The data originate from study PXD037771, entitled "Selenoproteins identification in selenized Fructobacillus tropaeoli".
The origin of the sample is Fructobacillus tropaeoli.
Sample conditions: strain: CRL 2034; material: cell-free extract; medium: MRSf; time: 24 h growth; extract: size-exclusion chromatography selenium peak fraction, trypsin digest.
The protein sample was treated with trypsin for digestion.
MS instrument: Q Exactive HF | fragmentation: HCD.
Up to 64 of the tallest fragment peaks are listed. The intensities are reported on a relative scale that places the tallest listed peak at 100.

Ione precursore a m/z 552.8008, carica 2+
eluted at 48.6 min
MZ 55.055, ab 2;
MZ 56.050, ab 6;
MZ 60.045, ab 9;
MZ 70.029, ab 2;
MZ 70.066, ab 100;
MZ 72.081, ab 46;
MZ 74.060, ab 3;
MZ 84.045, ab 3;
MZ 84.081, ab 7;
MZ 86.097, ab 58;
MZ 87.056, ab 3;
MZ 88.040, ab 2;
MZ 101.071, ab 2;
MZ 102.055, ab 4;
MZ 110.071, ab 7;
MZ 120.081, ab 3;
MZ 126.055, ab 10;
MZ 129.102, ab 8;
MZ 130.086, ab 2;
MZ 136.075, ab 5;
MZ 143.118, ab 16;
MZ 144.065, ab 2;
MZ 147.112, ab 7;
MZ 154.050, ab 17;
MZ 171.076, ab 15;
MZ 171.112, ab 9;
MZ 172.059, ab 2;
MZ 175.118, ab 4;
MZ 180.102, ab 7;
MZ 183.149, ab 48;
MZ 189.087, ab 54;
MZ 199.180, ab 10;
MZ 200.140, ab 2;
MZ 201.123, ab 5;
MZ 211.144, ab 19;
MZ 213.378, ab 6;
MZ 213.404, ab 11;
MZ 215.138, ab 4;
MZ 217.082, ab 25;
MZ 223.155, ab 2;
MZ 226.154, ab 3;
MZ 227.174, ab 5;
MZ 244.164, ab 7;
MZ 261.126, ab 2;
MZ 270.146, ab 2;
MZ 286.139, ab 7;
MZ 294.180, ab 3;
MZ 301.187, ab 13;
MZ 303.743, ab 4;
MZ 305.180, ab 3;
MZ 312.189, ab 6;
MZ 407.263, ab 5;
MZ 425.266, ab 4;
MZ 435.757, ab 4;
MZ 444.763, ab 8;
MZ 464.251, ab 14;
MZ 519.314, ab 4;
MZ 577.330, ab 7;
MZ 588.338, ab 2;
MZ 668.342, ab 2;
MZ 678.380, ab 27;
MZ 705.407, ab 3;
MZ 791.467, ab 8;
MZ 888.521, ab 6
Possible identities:
1. SEPLTIYGPK (confidence 0.99)
Modifications: none
Molecular formula: C51H81N11O16
Precursor error: +0.7 ppm
Intensity explained: 68%
Protein: Ribonuclease Z (rnz, A0A3F3GYU5)
Protein's organism: Fructobacillus tropaeoli
Precursor neutral mass: 1103.587 Da
Residues whose order the peaks leave open: S1-E2
Ion assignments: 60.05: a1, 70.07: imm(P), 74.06: imm(T), 84.05: imm(E-H2O), 84.08: imm(K-NH3), 86.10: imm(L/I), 102.06: imm(E), 129.10: y1-H2O, 130.09: y1-NH3, 136.08: imm(Y), 147.11: y1, 183.15: internal PL-CO, 189.09: a2, 211.14: internal PL, 215.14: internal LT, 217.08: b2, 226.15: y2-H2O, 244.16: y2, 286.14: a3, 294.18: internal PLT-H2O, 301.19: y3, 312.19: internal PLT, 435.76: y8-H2O++, 444.76: y8++, 464.25: y4, 577.33: y5, 588.34: internal PLTIY, 678.38: y6, 791.47: y7, 888.52: y8